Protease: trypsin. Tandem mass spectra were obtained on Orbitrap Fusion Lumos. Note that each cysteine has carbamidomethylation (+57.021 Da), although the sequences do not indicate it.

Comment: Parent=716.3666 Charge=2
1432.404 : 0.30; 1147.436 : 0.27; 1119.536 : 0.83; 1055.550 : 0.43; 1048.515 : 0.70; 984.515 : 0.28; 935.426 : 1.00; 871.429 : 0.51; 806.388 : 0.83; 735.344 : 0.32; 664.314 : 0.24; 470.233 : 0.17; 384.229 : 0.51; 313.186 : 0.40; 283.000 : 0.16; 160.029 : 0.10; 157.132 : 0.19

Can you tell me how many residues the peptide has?
It has 13 residues.

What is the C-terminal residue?
Arginine, R.

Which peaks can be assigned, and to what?
664.314 y5
735.344 y6 +A
806.388 y7 +A
935.426 y8 +E
1048.515 y9 +L
1119.536 y10 +A
313.186 b3 +ALQ
384.229 b4 +A
871.429 y8-CH4SO
984.515 y9-CH4SO
1055.550 y10-CH4SO
157.132 a2

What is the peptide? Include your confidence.
#1 ALQALEAANM[Oxidation]VER (very strong)

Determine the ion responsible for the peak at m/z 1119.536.
m/z 1119.536 is labelled y10, which refers to the last 10 residues (ALEAANMVER), charge 1+.

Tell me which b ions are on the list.
b3 and b4.